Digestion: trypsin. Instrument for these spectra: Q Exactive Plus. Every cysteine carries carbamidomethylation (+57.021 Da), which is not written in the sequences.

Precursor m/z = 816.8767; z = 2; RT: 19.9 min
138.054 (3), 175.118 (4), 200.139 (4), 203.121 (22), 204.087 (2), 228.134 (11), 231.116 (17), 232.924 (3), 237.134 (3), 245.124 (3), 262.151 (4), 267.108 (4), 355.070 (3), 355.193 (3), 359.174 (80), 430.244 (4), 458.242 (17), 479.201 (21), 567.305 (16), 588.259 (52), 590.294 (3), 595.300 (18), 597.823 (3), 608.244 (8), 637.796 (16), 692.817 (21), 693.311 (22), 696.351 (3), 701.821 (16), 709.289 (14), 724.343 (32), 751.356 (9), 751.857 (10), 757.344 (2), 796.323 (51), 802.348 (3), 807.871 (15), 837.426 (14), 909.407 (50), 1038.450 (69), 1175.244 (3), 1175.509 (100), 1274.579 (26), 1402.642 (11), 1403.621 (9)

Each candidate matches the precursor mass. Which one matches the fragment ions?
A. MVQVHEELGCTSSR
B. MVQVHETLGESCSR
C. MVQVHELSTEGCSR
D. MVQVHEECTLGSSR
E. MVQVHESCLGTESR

C, that is, MVQVHELSTEGCSR.

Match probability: 99%
Ion assignments: {"y1": 175.118, "y2": 262.151, "y4": 479.201, "y5": 608.244, "y6": 709.289, "y7": 796.323, "y8": 909.407, "y9": 1038.450, "y10": 1175.509, "y10(2+)": 588.259, "y11": 1274.579, "y11(2+)": 637.796, "y12": 1402.642, "y12(2+)": 701.821, "y13(2+)": 751.356, "b2": 231.116, "b3": 359.174, "b4": 458.242, "b5": 595.300, "b6": 724.343, "b7": 837.426, "y2-NH3": 245.124, "y12-H2O(2+)": 692.817, "y12-NH3(2+)": 693.311, "a2": 203.121, "a4": 430.244, "a5": 567.305, "a6": 696.351, "prec-H2O(2+)": 807.871, "internal VQ-CO": 200.139, "internal VQ": 228.134, "internal VH": 237.134, "internal HE": 267.108, "y13(2+) isotope": 751.857}